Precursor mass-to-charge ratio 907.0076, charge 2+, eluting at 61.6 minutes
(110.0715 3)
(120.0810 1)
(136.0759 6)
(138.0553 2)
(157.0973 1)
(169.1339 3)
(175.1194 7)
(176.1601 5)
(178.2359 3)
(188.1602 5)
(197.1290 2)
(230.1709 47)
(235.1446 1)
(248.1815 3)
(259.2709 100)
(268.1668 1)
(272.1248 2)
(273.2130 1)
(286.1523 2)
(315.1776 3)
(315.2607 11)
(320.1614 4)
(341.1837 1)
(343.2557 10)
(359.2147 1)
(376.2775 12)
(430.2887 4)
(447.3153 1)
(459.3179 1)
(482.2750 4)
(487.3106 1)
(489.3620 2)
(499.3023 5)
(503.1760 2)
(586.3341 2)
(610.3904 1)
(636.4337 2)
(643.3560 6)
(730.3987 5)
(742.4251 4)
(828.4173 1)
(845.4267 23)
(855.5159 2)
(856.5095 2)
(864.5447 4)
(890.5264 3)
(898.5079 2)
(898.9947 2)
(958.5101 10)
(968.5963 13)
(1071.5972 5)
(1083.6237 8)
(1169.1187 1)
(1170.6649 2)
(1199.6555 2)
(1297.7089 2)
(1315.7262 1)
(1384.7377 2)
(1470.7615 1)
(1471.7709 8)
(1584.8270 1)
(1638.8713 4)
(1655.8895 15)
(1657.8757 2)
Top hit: (+229.16)-ISGQDDIIVGSPVAGR - about even / (+229.16)-LSGQDDIIVGSPVAGR - about even
Observed mass: 1812.001 Da
Peak labels (top candidate):
175.1194: y(1)
499.3023: y(5)
586.3341: y(6)
643.3560: y(7)
742.4251: y(8)
855.5159: y(9)
968.5963: y(10)
1083.6237: y(11)
1470.7615: y(15)
343.2557: b(1)
430.2887: b(2)
487.3106: b(3)
730.3987: b(5)
845.4267: b(6)
958.5101: b(7)
1071.5972: b(8)
1170.6649: b(9)
286.1523: y(3)-NH3
482.2750: y(5)-NH3
315.2607: a(1)
459.3179: a(3)
268.1668: int PVA
341.1837: int VGSP
230.1709: tag ion

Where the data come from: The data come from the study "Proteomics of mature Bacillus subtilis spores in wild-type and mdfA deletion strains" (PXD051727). Sample from Bacillus subtilis PY79. Digestion was done with trypsin. Data acquired on Orbitrap Fusion.